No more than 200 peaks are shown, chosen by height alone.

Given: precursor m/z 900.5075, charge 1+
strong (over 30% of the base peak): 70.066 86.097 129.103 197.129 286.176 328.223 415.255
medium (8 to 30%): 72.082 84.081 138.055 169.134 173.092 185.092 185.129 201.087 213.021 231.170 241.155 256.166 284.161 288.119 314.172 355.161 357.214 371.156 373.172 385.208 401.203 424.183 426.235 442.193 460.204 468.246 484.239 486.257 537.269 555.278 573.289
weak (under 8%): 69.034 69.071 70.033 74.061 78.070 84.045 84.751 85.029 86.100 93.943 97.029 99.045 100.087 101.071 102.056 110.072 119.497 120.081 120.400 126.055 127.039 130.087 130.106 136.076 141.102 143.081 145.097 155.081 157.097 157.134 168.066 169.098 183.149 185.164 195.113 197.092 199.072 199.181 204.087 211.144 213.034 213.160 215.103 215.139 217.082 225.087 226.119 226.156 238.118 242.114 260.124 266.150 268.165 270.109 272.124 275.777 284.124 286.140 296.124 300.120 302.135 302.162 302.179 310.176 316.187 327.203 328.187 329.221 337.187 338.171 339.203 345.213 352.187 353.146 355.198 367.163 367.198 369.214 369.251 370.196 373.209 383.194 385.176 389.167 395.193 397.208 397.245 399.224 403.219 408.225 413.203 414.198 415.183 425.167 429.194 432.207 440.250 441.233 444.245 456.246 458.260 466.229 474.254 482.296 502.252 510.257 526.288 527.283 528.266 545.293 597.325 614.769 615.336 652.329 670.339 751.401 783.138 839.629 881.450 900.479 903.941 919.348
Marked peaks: y3 328.223; immonium L/I 86.097; b3 286.176; y4 415.255; immonium P 70.066; immonium V 72.082; int AES 288.119; b2 173.092; int SPV 284.161; b4 357.214; y2 231.170; int AIAE 385.208; b6 573.289; b6-H2O 555.278; int IAES 401.203; b5 486.257; int IAE 314.172; int AIA 256.166; b5-H2O 468.246; a5 458.260; y2-H2O 213.160; b4-H2O 339.203; a4 329.221; immonium E-H2O 84.045; int AES-H2O 270.109; y4-H2O 397.245; int ESPV 413.203; a2 145.097; y6-H2O 597.325; a6 545.293; b7 670.339; y5-H2O 526.288; immonium E 102.056; b7-H2O 652.329; a1 74.061; int SPV-H2O 266.150; y6 615.336; b8-H2O 751.401
Match: TAIAESPVI [secure, 99%]
Molecular formula: C40H69N9O14
Monoisotopic mass: 899.4964 Da
Mass error: +4.2 ppm
Intensity explained: 46%
Species: Homo sapiens
Order not fixed by the main ion series: T1-A2, V8-I9

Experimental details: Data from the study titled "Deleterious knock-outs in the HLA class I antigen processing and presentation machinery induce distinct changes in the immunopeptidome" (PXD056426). Sampled organism(s): Homo sapiens. Experimental condition: strain: HAP1; material: cultured cells; extract: HLA class I immunopeptides (W6/32 immunoprecipitation). The peptides went into the measurement without being digested by a protease. The spectra come from Q Exactive HF, and fragmentation was by HCD.